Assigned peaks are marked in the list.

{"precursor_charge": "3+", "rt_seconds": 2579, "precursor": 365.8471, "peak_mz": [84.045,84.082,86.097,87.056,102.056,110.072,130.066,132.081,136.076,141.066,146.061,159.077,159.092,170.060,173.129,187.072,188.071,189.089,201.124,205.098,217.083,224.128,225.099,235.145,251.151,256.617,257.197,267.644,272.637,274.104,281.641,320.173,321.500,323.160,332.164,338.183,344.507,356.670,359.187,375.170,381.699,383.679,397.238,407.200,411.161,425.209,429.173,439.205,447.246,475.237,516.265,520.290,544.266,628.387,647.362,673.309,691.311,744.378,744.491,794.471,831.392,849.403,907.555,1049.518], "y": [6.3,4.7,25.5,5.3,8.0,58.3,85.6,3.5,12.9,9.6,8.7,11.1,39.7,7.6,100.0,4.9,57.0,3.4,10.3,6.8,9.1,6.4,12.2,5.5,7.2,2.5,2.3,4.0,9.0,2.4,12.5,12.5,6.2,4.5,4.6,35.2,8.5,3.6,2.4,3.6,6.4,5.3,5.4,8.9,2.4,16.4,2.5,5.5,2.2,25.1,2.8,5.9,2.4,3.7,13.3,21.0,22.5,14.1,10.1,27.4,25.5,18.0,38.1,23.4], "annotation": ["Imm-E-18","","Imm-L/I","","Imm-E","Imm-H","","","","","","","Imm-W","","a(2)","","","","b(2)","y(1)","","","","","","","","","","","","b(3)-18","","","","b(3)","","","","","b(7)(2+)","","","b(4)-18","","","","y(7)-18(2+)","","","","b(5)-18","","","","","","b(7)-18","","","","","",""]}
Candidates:
1) SLHSIHSEW	very strong, 99%
Elemental formula: C49H70N14O15
Calculated mass: 1094.5145 Da
Error: +4.5 ppm
Explained intensity: 37%
Bond coverage: 4 of 8
Protein's organism: Homo sapiens
Order not fixed by the main ion series: S1-L2, S4-S7

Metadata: The biological material was derived from Homo sapiens. There was no protease digestion in this experiment. Instrument = orbitrap.